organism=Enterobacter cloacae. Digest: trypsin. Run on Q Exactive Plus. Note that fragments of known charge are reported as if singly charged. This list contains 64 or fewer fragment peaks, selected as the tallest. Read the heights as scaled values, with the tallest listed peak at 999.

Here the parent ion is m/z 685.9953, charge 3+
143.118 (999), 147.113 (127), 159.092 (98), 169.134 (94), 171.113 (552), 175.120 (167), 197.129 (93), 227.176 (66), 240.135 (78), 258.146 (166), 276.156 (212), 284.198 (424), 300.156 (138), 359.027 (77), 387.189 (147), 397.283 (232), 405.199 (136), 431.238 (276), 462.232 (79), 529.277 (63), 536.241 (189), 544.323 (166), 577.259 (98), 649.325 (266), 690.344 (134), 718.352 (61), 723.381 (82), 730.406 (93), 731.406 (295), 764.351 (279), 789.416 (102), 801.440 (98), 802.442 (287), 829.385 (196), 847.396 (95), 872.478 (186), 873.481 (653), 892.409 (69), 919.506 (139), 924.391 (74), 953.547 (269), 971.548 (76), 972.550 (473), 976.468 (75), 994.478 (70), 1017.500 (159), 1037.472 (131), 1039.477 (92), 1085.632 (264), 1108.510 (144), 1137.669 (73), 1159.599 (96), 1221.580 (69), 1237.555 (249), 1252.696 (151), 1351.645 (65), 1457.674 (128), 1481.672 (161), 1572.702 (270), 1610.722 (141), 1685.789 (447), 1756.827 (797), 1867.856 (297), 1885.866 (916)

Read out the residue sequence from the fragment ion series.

At charge 3+, a precursor m/z of 685.9953 gives a neutral mass of 2054.964 Da.

Here is the y series, read from the C-terminus and starting from water plus a proton (19.018):
y1 147.113: +128.095 = K
y2 276.156: +129.043 = E
y3 405.199: +129.043 = E
y4 536.241: +131.042 = M
y5 649.325: +113.084 = L/I
y6 764.351: +115.026 = D
y7 892.409: +128.058 = Q
y8 1039.477: +147.068 = F
y ion 1457.674: +418.197 = an unresolved gap
y ion 1572.702: +115.028 = D
y ion 1685.789: +113.087 = L/I
y ion 1756.827: +71.038 = A
y ion 1885.866: +129.039 = E
Intact peptide (MH+) less the final y ion: 170.11 = a gap (could be A + V, or G + L/I, in either order)

From a start of one proton (1.007), the b ions read from the N-terminal end:
b2 171.113: +170.106 = a gap (could be A + V, or G + L/I, in either order)
b3 300.156: +129.043 = E
b ion 1017.500: +717.344 = an unresolved gap

Together the steps give [170.106]EALD[418.197]FQDLMEEK, with each open stretch written as its mass. I and L are not distinguished.

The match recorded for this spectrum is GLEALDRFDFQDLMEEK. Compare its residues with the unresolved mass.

The gap of 170.106 is GL, calculated 170.106.
The gap of 418.197 is RFD, calculated 418.196.
Its calculated mass is 2054.962 Da, and the precursor gives 2054.964.

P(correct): 99%
What each peak is: a(2) at 143.118; y(15) at 1885.866; y(14) at 1756.827; b(2) at 171.113; y(13) at 1685.789; y(15)-H2O at 1867.856; y(6) at 764.351; y(12) at 1572.702; y(5) at 649.325; y(2) at 276.156; y(4) at 536.241; y(2)-H2O at 258.146; b(9) at 1017.500; y(3)-H2O at 387.189; b(3) at 300.156; y(3) at 405.199; y(11) at 1457.674; y(1) at 147.113; y(8) at 1039.477; y(7) at 892.409